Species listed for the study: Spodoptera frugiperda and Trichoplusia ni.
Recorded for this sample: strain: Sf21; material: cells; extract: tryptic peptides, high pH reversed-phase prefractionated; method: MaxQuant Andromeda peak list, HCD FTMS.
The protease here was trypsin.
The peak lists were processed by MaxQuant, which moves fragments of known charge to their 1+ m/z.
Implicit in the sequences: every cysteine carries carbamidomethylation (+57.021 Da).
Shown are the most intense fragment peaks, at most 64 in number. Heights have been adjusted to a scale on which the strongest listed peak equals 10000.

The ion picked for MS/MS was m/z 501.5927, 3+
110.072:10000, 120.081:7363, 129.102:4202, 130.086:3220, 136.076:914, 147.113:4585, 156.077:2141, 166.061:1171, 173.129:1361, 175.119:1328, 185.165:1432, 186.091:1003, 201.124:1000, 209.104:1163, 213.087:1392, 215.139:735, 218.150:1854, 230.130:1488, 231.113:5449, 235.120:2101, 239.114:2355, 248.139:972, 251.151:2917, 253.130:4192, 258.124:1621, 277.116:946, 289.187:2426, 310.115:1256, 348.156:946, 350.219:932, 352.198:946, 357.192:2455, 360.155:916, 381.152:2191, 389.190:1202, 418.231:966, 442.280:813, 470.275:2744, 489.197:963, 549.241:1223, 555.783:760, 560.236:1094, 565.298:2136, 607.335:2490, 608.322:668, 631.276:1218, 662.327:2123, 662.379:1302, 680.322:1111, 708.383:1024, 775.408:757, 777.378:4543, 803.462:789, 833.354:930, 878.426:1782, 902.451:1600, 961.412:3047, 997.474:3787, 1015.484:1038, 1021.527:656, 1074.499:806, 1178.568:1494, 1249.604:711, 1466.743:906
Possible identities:
  QFVIHTPDFEAAK: 0.99
Elemental formula: C70H103N17O20
Mass error: -0.2 ppm
Bond coverage: 9 of 12
Neutral mass: 1501.756 Da
Residues whose order the peaks leave open: Q1-I4
Peak annotations: [(110.072, "immonium H"), (120.081, "immonium F"), (147.113, "y1"), (777.378, "y7"), (129.102, "y1-H2O"), (997.474, "y9-H2O"), (130.086, "y1-NH3"), (251.151, "IH internal"), (470.275, "b4-H2O"), (607.335, "b5-H2O"), (357.192, "b3-H2O"), (289.187, "y3"), (239.114, "HT internal"), (565.298, "y5"), (218.150, "y2"), (878.426, "y8"), (258.124, "b2-H2O"), (213.087, "PD internal"), (631.276, "PDFEAA internal"), (389.190, "y7++"), (680.322, "y6"), (560.236, "PDFEA internal"), (1015.484, "y9"), (708.383, "b6-H2O"), (201.124, "y2-NH3"), (248.139, "a2"), (418.231, "y4"), (489.197, "PDFE internal"), (277.116, "FE internal"), (348.156, "FEA internal"), (352.198, "IHT internal"), (350.219, "VIH internal"), (360.155, "PDF internal"), (555.783, "y10-H2O++"), (608.322, "b5-NH3")]